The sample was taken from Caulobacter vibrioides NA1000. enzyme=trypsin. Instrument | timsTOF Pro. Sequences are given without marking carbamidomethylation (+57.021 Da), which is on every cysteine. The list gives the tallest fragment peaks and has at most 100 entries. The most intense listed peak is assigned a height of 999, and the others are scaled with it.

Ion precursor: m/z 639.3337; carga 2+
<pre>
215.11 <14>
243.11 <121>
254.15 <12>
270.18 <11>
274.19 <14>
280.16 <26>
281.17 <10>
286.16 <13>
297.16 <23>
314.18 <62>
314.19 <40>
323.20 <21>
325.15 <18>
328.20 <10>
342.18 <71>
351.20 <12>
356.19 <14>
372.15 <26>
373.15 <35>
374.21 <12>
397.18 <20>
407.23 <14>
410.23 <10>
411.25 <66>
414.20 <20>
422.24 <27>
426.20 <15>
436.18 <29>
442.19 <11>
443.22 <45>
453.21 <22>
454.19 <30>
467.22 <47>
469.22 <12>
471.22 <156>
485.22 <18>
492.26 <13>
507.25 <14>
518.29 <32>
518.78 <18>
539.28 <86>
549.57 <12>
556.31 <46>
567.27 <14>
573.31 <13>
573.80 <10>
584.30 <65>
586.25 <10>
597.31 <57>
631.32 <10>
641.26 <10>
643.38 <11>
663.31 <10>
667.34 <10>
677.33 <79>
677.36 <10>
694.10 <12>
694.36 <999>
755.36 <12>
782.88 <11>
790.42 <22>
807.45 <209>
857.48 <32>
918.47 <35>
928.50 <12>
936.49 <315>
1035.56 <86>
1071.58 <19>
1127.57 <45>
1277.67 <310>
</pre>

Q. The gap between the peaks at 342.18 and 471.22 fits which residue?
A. Subtraction gives 129.04, which matches the residue mass of glutamate (E) (129.04).

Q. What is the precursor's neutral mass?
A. The m/z less the proton mass (1.00728), all multiplied by 2, is 1276.653 Da.

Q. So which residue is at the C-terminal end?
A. Arginine, written R.

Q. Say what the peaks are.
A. 694.36 = y6; 936.49 = y8; 1277.67 = precursor; 807.45 = y7; 471.22 = b5; 243.11 = b3; 1035.56 = y9; 677.33 = y6-NH3; 342.18 = b4; 411.25 = y3; 584.30 = b6; 314.18 = a4; 597.31 = y5; 556.31 = a6; 443.22 = a5; 918.47 = y8-H2O; 518.29 = y9++; 454.19 = b5-NH3; 453.21 = b5-H2O; 790.42 = y7-NH3; 414.20 = int GQVE; 325.15 = b4-NH3; 567.27 = b6-NH3; 215.11 = a3; 274.19 = y2; 573.31 = y10-H2O++; 573.80 = y10-NH3++

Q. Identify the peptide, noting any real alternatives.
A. GGQVELPGEHVR
Confidence: 0.99